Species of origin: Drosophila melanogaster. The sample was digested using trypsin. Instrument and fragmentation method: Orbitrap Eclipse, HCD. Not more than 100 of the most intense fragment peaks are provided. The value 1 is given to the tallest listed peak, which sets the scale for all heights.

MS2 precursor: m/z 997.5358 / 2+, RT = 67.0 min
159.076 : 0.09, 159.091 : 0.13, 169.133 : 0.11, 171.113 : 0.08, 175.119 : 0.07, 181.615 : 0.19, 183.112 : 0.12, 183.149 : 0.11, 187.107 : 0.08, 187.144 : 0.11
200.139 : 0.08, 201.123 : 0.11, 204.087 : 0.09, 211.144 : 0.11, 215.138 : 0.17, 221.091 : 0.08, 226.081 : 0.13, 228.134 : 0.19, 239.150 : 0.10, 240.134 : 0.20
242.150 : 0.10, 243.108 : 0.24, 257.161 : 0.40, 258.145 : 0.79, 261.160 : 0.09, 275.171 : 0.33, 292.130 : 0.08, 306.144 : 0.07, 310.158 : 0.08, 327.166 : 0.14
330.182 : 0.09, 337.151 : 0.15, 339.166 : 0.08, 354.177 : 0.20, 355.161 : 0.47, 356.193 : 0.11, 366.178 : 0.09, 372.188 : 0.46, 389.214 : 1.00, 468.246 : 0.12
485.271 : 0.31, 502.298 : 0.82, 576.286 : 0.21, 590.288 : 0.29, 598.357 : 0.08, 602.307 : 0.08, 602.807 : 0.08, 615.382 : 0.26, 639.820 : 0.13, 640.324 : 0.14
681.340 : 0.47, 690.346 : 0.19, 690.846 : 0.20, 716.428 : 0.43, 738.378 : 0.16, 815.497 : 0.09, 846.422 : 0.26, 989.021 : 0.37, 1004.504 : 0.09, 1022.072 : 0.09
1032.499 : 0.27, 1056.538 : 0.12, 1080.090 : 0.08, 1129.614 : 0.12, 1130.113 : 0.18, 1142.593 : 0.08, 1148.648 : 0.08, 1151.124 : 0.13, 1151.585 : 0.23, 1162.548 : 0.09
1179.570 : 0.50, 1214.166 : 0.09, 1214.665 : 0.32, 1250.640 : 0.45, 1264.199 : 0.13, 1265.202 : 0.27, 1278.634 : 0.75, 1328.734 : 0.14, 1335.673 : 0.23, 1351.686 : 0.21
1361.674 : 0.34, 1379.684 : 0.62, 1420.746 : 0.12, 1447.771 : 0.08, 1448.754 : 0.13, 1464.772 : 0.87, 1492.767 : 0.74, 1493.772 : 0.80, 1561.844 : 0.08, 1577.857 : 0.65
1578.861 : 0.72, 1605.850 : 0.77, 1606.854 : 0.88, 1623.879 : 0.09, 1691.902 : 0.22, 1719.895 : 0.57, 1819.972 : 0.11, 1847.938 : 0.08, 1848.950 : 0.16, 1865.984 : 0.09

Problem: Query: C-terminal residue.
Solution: Residue: lysine (K).

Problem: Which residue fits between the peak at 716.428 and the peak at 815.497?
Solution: Spacing 99.069 -> valine (V), residue mass 99.068.

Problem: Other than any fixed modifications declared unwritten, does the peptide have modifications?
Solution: No, none.

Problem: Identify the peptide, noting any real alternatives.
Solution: SAFGNVNRWFVTILNQK
Est. probability: 99%

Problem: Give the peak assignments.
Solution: y2 275.171, y3 389.214, y4 502.298, y5 615.382, y6 716.428, y7 815.497, y9 1148.648, b2 159.076, b3 306.144, b8 846.422, b9 1032.499, b10 1179.570, b10++ 590.288, b11 1278.634, b11++ 639.820, b12 1379.684, b12++ 690.346, b13 1492.767, b14 1605.850, b15 1719.895, b16 1847.938, y2-H2O 257.161, y2-NH3 258.145, y3-NH3 372.188, y4-NH3 485.271, y5-NH3 598.357, b10-NH3 1162.548, b12-H2O 1361.674, b12-H2O++ 681.340, b13-NH3++ 738.378, a9 1004.504, a11 1250.640, a12 1351.686, a13 1464.772, a14 1577.857, a15 1691.902, p-NH3++ 989.021, internal VT-H2O 183.112, internal TI-CO 187.144, internal LN-CO 200.139, internal VT 201.123, internal TI 215.138, internal LN 228.134, internal NQ 243.108, internal LNQ 356.193, W immonium 159.091, b11++ 13C 640.324, b12++ 13C 690.846, b13 13C 1493.772, a14 13C 1578.861, b14 13C 1606.854, b16 13C 1848.950

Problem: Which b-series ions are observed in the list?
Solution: b2, b3, b8, b9, b10, b11, b12, b13, b14, b15 and b16.

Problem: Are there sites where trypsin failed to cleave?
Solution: Yes; the enzyme missed 1, after R8.

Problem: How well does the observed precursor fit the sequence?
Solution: The m/z should be 997.5340 in theory, so the error is +1.8 ppm.

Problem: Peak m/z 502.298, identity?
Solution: Identity of m/z 502.298: y4 - the last 4 residues (LNQK), charge 1+.